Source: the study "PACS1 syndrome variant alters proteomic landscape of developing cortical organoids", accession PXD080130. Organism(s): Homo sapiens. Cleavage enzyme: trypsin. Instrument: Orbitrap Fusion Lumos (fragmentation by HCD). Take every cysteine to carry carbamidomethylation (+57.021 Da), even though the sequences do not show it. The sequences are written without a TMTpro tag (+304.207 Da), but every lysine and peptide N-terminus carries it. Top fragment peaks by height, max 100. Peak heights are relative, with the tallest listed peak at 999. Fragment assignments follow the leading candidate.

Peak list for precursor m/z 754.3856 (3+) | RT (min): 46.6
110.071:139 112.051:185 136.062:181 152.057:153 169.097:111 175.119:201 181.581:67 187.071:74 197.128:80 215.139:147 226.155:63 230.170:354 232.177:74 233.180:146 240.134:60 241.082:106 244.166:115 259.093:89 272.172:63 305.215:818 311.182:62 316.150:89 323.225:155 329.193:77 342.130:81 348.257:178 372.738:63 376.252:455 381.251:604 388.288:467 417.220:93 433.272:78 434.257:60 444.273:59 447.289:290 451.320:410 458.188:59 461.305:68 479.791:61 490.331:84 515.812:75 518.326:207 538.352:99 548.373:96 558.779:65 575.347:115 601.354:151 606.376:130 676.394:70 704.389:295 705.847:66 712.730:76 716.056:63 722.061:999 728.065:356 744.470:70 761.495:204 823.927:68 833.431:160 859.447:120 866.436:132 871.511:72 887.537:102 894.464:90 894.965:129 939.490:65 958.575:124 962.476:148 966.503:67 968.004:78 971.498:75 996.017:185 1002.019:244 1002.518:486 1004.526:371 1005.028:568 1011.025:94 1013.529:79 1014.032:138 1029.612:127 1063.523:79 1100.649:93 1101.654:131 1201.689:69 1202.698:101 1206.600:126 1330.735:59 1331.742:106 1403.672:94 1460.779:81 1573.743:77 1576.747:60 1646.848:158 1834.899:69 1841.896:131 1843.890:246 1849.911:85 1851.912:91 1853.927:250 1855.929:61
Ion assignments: 305.215 [intact tag], 311.182 [internal PGR], 348.257 [a1], 372.738 [y4-17^2+], 376.252 [b1], 381.251 [y4^2+], 444.273 [y6-98^2+], 447.289 [b2], 451.320 [y1], 479.791 [y7-98^2+], 490.331 [a3], 518.326 [b3], 575.347 [b4], 601.354 [y10-98^2+], 676.394 [a5], 704.389 [b5], 744.470 [y4-17], 761.495 [y4], 833.431 [b6], 887.537 [y6-98], 894.464 [y16-98^2+], 894.965 [y16-98^2+ isotope], 958.575 [y7-98], 962.476 [b7], 1029.612 [y8-98], 1063.523 [b8], 1100.649 [y9-98], 1201.689 [y10-98], 1202.698 [y10-98 isotope], 1330.735 [y11-98]
Match: AAAGEEETAAAGS[Phospho]PGRK
Confidence: 0.99
Modified residues: phosphorylation on S13
Formula: C79[13C]14H156N23[15N]4O35P
Calculated monoisotopic mass: 2260.1346 Da
Protein match: CREB/ATF bZIP transcription factor (CREBZF, Q9NS37)
Taxon: Homo sapiens
Residues whose order the peaks leave open: A9-S13, P14-R16